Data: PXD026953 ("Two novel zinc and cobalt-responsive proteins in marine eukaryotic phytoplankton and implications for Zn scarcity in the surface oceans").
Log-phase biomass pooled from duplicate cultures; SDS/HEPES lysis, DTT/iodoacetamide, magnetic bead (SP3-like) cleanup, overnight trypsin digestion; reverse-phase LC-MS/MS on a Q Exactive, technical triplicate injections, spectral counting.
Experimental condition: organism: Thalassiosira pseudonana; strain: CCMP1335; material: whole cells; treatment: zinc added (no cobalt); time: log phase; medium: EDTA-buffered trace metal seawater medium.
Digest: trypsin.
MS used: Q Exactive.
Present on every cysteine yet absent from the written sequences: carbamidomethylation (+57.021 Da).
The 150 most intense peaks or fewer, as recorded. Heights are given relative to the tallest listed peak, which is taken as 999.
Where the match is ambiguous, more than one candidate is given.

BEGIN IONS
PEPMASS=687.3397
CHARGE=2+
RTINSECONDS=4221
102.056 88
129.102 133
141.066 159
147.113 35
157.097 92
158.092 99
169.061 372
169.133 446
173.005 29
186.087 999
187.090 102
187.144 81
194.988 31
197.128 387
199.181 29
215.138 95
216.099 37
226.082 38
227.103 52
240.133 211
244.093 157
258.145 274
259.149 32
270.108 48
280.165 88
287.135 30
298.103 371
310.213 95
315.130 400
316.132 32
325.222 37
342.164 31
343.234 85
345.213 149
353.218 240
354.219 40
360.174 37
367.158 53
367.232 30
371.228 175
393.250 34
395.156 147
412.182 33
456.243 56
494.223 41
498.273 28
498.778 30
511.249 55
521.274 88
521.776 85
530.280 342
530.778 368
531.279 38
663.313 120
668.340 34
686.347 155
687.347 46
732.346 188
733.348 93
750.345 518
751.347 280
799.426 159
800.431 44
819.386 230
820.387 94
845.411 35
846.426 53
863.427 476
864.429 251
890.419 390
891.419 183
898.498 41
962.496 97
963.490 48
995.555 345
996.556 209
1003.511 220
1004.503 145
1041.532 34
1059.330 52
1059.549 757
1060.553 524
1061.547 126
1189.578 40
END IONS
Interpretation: ANEPVLSM(ox)RP(ox)ID
Conf.: favoured, 70%
Competing matches: other [outside chance, 30%]
Annotation: imm. E (102.06); a2 (158.09); b2-NH3 (169.06); int. PV-CO (169.13); b2 (186.09); b2+i (187.09); int. PV (197.13); int. NE-CO (216.10); int. NE-H2O (226.08); int. EP (227.10); int. NE (244.09); a3 (287.14); b3-NH3 (298.10); int. PVL (310.21); b3 (315.13); b3+i (316.13); y3-H2O (342.16); y3 (360.17); y6-NH3²⁺ (367.16); b4-NH3 (395.16); b4 (412.18); b5-NH3 (494.22); b5 (511.25); y9-H2O²⁺ (521.27); y9-H2O²⁺+i (521.78); y9²⁺ (530.28); y9²⁺+i (530.78); y9²⁺+2i (531.28); y5 (663.31); y6-CH4SO (686.35); y6-CH4SO+i (687.35); y6 (750.35); y6+i (751.35); y7-CH4SO (799.43); y7-CH4SO+i (800.43); y7-H2O (845.41); y7 (863.43); y7+i (864.43); y8-CH4SO (898.50); y8 (962.50); y9-CH4SO (995.56); y9-CH4SO+i (996.56); y9-H2O (1041.53); y9 (1059.55); y9+i (1060.55); y9+2i (1061.55)